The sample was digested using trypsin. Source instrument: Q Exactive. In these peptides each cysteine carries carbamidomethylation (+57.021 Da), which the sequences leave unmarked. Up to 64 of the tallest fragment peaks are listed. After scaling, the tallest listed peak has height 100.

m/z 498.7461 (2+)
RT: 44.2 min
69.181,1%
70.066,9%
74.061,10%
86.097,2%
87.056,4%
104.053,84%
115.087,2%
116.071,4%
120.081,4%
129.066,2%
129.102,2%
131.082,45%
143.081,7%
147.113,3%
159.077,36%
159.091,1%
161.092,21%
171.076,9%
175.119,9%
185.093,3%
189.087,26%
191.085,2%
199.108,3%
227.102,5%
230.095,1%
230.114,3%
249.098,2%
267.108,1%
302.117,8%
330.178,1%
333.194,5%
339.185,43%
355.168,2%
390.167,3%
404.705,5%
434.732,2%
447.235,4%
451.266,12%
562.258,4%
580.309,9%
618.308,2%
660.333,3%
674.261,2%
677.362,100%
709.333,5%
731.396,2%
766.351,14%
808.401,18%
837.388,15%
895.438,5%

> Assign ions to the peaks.
y1 +R at 175.119, y3 +YI at 451.266, y4 +E at 580.309, y5 +P at 677.362, y5^2 at 339.185, y6 +M at 808.401, y6^2 at 404.705, y7 +S at 895.438, b2 +TS at 189.087, y5-NH3 at 660.333, y5-H2O^2 at 330.178, b2-H2O at 171.076, b3-H2O at 302.117, a1 at 74.061, a2 at 161.092, int PE-CO at 199.108, int PE at 227.102, int PEY at 390.167, imm(P) at 70.066, imm(L/I) at 86.097, imm(M) at 104.053

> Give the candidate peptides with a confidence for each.
TSMPEYIR, 99%
Probable second peptide in the scan: SAAGFDNWK (2+, m/z 498.23): y1 at 147.113, b2 at 159.077, b3 at 230.114, y2 at 333.194, y3 at 447.235, y4 at 562.258, y5 at 709.333, y6 at 766.351, y7 at 837.388